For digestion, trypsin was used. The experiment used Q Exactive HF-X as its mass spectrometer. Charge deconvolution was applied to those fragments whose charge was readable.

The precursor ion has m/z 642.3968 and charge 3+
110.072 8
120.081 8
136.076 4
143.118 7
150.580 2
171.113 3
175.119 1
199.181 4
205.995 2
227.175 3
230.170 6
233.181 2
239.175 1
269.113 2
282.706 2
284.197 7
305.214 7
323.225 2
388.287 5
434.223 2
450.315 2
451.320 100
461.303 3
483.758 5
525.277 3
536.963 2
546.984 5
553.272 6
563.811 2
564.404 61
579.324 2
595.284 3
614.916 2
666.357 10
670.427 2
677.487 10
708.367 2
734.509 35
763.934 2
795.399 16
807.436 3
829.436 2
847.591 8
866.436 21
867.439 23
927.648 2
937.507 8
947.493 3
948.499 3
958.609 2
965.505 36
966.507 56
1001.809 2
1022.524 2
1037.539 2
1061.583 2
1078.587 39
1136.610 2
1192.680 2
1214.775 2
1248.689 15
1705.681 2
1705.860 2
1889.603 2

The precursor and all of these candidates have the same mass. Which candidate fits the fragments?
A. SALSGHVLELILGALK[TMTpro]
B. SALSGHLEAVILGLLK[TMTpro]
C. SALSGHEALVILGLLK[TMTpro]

The peptide is SALSGHLEAVILGLLK[TMTpro] (B). The b and y ion matches total 4 for A, 13 for B and 11 for C.

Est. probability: 0.99
Ion assignments: 110.072 immonium H, 143.118 int(AV-CO), 171.113 int(AV), 199.181 int(IL-CO), 227.175 int(IL), 282.706 y2++, 284.197 int(AVI), 305.214 cleaved tag, 451.320 y1, 525.277 a6, 553.272 b6, 564.404 y2, 666.357 b7, 677.487 y3, 734.509 y4, 795.399 b8, 847.591 y5, 866.436 b9, 867.439 b9 13C, 937.507 a10, 947.493 b10-H2O, 948.499 b10-H2O 13C, 965.505 b10, 1078.587 b11, 1248.689 b13